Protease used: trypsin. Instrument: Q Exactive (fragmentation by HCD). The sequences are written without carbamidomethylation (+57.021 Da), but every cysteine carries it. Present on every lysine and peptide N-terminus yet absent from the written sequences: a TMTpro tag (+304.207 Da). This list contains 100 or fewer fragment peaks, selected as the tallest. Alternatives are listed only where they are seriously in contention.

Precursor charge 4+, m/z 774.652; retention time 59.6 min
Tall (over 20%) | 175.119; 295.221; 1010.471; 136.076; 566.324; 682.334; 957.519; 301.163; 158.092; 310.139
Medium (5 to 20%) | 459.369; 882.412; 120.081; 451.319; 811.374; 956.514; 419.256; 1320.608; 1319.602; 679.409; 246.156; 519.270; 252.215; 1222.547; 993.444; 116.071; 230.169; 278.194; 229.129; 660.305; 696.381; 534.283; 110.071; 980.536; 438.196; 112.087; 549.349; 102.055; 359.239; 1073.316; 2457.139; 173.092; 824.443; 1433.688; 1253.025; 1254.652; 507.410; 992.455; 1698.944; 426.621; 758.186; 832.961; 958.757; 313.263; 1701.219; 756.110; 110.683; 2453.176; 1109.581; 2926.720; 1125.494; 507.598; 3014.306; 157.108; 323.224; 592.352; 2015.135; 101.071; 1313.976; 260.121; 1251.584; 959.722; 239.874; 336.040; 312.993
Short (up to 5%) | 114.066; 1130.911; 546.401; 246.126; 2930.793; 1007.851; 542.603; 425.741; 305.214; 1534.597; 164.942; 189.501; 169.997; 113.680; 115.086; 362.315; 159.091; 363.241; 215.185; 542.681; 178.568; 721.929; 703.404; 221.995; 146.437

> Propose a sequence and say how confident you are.
1) NFITAEELRRELPPDQAEYCIAR | near certain, 99%

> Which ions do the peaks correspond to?
y1 = 175.119; y8 = 1010.471; immonium Y = 136.076; b2 = 566.324; y5 = 682.334; y1-NH3 = 158.092; int. PPD = 310.139; y7 = 882.412; immonium F = 120.081; y6 = 811.374; b1 = 419.256; y11 isotope = 1320.608; y11 = 1319.602; b3 = 679.409; y2 = 246.156; y4 = 519.270; y10 = 1222.547; y8-NH3 = 993.444; y2-NH3 = 229.129; y11++ = 660.305; b6 = 980.536; int. PPDQ = 438.196; immonium R-NH3 = 112.087; immonium E = 102.055; y3 = 359.239; int. TA = 173.092; y8-H2O = 992.455; b7 = 1109.581; y9 = 1125.494; y1-H2O = 157.108; immonium Q = 101.071; cleaved tag = 305.214